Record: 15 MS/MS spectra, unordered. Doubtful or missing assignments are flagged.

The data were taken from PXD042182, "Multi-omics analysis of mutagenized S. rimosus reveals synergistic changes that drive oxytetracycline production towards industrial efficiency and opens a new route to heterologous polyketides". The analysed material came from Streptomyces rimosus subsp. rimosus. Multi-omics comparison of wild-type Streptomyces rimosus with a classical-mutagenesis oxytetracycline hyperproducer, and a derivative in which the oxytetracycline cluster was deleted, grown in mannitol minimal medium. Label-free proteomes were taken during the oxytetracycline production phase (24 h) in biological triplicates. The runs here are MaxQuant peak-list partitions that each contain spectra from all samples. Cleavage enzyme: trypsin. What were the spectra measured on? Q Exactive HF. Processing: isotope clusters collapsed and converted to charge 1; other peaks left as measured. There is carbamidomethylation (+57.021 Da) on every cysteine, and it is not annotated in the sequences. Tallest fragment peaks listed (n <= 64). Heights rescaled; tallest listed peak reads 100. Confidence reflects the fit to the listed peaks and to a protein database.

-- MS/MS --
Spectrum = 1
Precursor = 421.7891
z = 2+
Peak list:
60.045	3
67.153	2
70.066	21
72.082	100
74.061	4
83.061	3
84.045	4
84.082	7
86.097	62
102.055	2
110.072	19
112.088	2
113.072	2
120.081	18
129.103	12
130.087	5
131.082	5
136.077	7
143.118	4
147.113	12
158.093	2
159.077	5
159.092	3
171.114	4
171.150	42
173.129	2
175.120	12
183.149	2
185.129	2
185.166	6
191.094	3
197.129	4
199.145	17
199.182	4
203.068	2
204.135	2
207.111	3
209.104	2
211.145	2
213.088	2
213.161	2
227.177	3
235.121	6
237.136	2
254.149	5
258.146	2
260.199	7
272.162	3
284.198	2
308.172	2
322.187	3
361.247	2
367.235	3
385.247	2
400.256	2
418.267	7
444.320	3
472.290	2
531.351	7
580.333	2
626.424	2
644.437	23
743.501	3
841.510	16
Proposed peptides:
1. VVLLGTLK (confidence 98%)
Monoisotopic mass: 841.5637 Da
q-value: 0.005
Species: Streptomyces rimosus
Annotation: immonium V 72.082, immonium T 74.061, immonium K-NH3 84.082, immonium L/I 86.097, y1-H2O 129.103, y1-NH3 130.087, internal GT-CO 131.082, internal LG-CO 143.118, y1 147.113, internal GT 159.077, internal LG 171.114, a2 171.150, internal VL-CO 185.166, b2 199.145, internal LL-CO 199.182, internal VL 213.161, internal LL 227.177, internal LGT-H2O 254.149, y2 260.199, internal LGT 272.162, internal LLG 284.198, y3 361.247, internal LLGT 385.247, y4-H2O 400.256, y4 418.267, y5 531.351, y6-H2O 626.424, y6 644.437, y7 743.501

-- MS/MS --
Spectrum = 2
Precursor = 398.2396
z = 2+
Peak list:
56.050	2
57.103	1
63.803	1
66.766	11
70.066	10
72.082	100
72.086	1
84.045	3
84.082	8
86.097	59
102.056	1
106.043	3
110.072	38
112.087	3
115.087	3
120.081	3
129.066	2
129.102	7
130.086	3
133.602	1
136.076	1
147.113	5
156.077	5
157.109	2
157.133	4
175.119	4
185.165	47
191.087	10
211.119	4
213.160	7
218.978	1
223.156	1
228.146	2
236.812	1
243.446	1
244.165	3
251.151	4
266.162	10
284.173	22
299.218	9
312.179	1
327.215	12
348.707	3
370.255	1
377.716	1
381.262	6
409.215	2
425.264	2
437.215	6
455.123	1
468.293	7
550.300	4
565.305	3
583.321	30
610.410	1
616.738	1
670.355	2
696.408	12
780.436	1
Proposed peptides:
1. VLDALHK (confidence 75%)
2. another sequence or form (confidence 25%)
Annotation: immonium V 72.082, immonium K-NH3 84.082, immonium L/I 86.097, immonium H 110.072, y1-H2O 129.102, y1-NH3 130.086, y1 147.113, a2 185.165, b2 213.160, internal LH-CO 223.156, internal LH 251.151, y2-H2O 266.162, y2 284.173, y6^2 348.707, internal DALH 437.215, y4 468.293, y5-H2O 565.305, y5 583.321, y6 696.408

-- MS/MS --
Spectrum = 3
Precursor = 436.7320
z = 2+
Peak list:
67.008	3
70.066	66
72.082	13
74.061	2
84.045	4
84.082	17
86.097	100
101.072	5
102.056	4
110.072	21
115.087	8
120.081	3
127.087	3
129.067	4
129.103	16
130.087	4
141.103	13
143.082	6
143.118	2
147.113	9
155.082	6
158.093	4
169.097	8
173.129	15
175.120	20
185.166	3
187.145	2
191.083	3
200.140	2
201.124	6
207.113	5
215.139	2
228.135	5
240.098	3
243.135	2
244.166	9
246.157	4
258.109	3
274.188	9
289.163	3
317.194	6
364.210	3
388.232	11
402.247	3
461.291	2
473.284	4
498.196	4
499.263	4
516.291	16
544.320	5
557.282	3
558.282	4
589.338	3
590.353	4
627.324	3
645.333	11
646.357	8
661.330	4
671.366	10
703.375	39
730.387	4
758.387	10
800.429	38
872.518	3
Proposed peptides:
1. GGLEQAAAR (confidence 90%)
Monoisotopic mass: 871.4512 Da
Annotation: immonium E-H2O 84.045, immonium L/I 86.097, immonium Q 101.072, immonium E 102.056, y1-NH3 158.093, y1 175.120, a3 200.140, b3 228.135, y2 246.157, y3 317.194, y4 388.232, y5-NH3 499.263, y5 516.291, y6-H2O 627.324, y6 645.333

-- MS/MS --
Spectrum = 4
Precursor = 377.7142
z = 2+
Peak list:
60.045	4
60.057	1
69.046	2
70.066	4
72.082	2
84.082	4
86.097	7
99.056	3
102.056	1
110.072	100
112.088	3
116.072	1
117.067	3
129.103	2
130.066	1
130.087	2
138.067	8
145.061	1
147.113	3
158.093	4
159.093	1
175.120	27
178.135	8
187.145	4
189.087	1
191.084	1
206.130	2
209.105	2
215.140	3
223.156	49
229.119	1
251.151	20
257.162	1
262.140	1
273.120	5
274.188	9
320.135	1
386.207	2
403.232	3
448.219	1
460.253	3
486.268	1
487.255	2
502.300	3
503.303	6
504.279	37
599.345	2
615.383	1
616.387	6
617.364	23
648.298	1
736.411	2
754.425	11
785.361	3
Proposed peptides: no confident match

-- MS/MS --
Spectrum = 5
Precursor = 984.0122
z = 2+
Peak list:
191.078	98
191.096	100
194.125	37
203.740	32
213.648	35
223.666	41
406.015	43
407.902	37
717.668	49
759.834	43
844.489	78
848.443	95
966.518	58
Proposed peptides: unknown

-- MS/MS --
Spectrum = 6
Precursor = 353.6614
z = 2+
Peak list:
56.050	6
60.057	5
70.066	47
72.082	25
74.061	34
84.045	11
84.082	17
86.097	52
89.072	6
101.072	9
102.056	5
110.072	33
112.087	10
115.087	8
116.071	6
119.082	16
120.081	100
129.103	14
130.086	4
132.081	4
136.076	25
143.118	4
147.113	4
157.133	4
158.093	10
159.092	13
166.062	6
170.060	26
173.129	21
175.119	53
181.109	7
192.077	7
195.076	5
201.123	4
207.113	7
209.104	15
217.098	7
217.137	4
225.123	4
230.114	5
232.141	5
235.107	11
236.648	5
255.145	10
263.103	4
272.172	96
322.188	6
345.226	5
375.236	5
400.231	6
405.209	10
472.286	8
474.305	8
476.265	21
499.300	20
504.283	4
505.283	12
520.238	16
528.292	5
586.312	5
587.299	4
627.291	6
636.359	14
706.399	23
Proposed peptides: not identified

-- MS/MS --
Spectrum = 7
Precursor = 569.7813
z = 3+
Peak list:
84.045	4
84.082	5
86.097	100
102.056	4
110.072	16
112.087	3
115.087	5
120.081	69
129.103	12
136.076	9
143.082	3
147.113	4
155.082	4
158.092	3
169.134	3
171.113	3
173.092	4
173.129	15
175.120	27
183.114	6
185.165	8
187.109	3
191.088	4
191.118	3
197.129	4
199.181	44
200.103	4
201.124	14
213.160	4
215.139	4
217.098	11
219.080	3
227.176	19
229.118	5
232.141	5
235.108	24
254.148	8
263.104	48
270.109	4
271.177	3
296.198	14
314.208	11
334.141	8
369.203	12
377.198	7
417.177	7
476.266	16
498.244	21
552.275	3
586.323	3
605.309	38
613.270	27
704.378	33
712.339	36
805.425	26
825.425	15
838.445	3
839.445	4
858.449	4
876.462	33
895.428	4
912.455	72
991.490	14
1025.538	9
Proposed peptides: unknown

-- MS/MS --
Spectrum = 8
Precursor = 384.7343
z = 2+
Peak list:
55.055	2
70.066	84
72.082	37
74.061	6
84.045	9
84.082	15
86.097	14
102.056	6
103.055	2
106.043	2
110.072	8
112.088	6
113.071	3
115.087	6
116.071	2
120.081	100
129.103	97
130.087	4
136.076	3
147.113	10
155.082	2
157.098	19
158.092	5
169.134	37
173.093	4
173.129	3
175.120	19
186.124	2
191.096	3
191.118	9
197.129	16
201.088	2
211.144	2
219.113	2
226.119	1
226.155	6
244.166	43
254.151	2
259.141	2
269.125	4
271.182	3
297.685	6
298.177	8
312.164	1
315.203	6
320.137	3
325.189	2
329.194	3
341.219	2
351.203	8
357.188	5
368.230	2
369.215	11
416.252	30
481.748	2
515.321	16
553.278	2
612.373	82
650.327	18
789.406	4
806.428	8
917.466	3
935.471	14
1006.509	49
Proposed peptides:
1. GVPVTAPK (confidence 95%)
Monoisotopic mass: 767.4541 Da
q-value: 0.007
Species: Streptomyces rimosus
Annotation: immonium P 70.066, immonium V 72.082, immonium T 74.061, immonium K-NH3 84.082, a2 129.103, y1-NH3 130.087, y1 147.113, internal TA-H2O 155.082, b2 157.098, internal VP-CO 169.134, internal TA 173.093, internal VP 197.129, a3 226.155, y2 244.166, b3 254.151, y6-H2O^2 297.685, y3-NH3 298.177, y3 315.203, internal PVTA 369.215, y4 416.252, y5 515.321, y6 612.373

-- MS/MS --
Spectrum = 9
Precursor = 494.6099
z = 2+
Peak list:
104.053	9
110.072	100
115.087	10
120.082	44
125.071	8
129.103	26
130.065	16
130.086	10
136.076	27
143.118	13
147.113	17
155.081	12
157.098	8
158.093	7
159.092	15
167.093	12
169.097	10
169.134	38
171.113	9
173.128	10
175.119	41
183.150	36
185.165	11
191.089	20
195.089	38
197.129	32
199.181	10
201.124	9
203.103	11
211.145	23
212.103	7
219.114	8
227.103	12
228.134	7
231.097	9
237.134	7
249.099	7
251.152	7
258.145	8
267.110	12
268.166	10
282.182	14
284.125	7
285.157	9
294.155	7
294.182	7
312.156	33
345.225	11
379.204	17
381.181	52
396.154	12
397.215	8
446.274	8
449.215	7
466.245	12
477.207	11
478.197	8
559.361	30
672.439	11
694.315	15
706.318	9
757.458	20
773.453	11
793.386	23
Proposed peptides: not identified

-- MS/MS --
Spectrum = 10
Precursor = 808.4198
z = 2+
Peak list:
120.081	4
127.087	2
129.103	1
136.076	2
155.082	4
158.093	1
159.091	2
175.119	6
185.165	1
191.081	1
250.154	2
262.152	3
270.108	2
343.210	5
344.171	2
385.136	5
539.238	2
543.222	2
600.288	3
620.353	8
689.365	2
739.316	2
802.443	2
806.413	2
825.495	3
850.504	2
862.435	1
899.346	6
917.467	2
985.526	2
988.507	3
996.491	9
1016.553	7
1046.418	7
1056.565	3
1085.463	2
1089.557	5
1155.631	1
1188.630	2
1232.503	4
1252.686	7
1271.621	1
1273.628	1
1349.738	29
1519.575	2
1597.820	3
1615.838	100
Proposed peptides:
1. AGLGEVTADLGGVVDSR (confidence 90%)
Monoisotopic mass: 1614.8213 Da
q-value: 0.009
Species: Streptomyces rimosus
Annotation: y1-NH3 158.093, y1 175.119, y2 262.152, y7 689.365, y8 802.443, y9 917.467, y10 988.507, y11 1089.557, y12 1188.630, parent 1615.838

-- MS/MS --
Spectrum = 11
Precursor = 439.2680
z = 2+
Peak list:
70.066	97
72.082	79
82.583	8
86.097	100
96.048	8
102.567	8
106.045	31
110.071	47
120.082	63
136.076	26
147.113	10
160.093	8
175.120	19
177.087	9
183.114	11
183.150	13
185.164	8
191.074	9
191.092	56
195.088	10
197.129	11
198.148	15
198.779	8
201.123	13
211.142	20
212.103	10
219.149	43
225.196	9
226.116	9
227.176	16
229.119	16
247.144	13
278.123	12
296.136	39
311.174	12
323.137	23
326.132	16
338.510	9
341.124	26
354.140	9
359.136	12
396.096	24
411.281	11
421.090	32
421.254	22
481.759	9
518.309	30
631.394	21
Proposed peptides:
1. FVLPVFR (confidence 50%)
2. another sequence or form (confidence 50%)
Annotation: immonium P 70.066, immonium V 72.082, immonium L/I 86.097, immonium F 120.082, y1 175.120, internal LP-CO 183.150, internal PV 197.129, internal LP 211.142, a2 219.149, b2 247.144, y3 421.254, y4 518.309, y5 631.394

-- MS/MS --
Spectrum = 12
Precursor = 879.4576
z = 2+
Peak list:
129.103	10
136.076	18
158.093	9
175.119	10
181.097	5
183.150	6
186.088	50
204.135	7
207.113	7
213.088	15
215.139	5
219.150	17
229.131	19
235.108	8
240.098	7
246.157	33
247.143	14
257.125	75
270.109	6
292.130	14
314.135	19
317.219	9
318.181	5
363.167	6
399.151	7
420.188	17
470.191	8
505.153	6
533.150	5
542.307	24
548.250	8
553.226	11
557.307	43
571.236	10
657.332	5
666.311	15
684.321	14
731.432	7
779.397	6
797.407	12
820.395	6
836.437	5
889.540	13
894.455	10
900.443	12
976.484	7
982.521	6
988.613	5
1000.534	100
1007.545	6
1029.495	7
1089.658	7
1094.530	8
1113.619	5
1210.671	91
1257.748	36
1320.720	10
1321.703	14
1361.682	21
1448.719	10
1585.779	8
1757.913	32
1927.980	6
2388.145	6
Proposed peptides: unassigned

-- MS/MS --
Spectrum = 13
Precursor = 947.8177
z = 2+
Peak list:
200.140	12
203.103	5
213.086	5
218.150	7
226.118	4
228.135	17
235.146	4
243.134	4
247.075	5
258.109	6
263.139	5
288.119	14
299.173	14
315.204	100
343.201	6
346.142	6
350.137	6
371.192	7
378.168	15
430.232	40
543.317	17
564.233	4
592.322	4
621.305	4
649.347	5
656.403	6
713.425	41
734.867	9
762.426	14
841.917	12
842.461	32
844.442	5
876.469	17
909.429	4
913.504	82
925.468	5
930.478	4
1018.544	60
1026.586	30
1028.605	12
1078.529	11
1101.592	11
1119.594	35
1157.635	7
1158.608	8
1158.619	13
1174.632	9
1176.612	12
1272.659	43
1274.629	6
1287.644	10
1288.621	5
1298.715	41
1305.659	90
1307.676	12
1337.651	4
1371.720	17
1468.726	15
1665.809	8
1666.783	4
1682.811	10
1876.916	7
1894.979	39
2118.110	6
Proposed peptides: unknown

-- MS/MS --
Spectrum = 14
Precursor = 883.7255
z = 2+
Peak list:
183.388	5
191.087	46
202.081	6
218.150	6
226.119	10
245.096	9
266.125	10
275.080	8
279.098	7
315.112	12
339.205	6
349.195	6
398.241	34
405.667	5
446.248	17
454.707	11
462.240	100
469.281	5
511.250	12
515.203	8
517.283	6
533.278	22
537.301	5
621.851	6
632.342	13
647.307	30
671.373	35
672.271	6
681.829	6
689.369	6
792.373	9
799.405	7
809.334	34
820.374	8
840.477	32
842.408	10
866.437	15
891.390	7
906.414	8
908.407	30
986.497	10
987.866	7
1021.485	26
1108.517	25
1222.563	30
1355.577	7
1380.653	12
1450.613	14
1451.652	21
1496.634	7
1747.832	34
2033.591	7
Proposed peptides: unassigned

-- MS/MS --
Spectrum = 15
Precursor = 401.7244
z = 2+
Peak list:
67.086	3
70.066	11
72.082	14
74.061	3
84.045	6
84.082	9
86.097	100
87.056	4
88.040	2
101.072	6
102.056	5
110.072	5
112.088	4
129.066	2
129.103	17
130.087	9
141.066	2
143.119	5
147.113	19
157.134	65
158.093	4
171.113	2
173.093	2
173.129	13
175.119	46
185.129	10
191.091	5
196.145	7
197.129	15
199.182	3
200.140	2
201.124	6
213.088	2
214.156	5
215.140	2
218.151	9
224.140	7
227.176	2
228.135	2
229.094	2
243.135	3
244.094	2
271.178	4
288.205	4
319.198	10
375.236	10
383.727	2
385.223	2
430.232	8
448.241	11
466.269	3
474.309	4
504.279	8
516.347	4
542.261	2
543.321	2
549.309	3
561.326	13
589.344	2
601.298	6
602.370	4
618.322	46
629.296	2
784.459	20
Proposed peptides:
1. AINESLR (confidence 80%)
2. another sequence or form (confidence 20%)
Annotation: immonium E-H2O 84.045, immonium L/I 86.097, immonium N 87.056, immonium E 102.056, immonium R-NH3 112.088, a2 157.134, y1-NH3 158.093, internal SL-CO 173.129, y1 175.119, b2 185.129, internal IN-CO 200.140, internal SL 201.124, internal IN 228.135, internal NE 244.094, a3 271.178, y2 288.205, y3 375.236, y4 504.279, y5-NH3 601.298, y5 618.322